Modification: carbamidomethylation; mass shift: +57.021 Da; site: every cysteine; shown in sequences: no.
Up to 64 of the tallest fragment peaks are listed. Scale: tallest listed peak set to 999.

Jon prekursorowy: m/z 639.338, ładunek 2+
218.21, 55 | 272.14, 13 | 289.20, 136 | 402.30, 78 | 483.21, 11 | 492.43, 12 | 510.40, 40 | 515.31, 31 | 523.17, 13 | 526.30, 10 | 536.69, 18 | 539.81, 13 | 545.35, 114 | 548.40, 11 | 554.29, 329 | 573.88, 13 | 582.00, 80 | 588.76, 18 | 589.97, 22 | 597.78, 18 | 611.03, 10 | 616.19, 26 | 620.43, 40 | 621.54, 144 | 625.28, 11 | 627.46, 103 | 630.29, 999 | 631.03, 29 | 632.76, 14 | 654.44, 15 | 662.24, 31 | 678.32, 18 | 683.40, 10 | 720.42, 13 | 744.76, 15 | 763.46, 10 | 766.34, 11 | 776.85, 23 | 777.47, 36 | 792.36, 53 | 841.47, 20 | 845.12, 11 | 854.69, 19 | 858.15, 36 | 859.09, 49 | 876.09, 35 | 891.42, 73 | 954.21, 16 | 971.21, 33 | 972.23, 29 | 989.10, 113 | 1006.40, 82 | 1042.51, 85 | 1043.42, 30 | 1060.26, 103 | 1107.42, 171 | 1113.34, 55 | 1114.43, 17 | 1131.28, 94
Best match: GLTDNDFILAAK (99%)
Elemental formula: C57H92N14O19 | Monoisotopic mass: 1276.6663 Da | Backbone bonds with an ion: 10 of 11 | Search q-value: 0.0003 | Protein match: 4a-hydroxytetrahydrobiopterin dehydratase (Os01g0663500, A0A8J8XPT8) | Protein positions: 161-172 | Organism: Oryza sativa | Measured neutral mass: 1276.661 Da
Ion assignments:
p-H2O 2+: 630.29
y10 2+: 554.29
y10: 1107.42
y3: 289.20
y10-H2O 2+: 545.35
b10: 1060.26
b11: 1131.28
b10-H2O: 1042.51
y9: 1006.40
y4: 402.30
y8: 891.42
b11-H2O: 1113.34
y2: 218.21
y7: 777.47
b8-H2O: 858.15
b9-H2O: 971.21
y5: 515.31
y6: 662.24
b6: 616.19

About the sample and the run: The biological material was derived from Oryza sativa. Peptides were generated by digestion with trypsin. What were the spectra measured on? LTQ Orbitrap. Fragment masses are of low resolution, good to about 0.5 m/z.